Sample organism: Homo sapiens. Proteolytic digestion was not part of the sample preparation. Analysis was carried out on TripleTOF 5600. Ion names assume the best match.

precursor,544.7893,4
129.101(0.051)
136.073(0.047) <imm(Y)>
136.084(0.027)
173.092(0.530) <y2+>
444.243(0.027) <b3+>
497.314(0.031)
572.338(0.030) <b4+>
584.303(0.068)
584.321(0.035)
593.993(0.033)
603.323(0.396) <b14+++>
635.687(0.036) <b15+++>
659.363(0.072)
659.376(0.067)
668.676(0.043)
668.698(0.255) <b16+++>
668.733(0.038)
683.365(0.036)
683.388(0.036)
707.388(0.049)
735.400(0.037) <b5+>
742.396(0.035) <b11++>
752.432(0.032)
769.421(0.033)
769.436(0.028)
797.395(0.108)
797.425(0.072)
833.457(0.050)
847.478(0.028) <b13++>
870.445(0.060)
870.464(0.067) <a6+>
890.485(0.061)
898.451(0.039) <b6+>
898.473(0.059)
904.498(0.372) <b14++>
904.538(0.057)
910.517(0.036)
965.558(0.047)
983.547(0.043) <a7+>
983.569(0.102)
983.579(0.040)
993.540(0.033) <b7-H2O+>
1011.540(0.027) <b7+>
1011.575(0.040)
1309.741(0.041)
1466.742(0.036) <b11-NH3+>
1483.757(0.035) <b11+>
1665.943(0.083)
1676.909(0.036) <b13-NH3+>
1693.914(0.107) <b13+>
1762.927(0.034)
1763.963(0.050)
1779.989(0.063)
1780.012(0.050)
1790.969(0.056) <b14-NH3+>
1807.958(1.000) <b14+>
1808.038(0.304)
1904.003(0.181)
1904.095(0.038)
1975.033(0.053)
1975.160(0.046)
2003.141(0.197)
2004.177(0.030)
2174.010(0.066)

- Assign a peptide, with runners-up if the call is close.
  TWRKYYINVCRPLNPVPG, probability 99%

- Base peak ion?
  The ion b14+ gives the peak at m/z 1807.958; it corresponds to the first 14 residues (TWRKYYINVCRPLN), charge 1+.

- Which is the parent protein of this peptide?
  Cation-independent mannose-6-phosphate receptor (IGF2R, P11717), residues 805 to 822.

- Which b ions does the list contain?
  b3, b4, b5, b6, b7, b11, b13, b14, b15 and b16.

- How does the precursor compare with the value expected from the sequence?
  That is an error of -6.0 ppm, since the calculated m/z is 544.7926.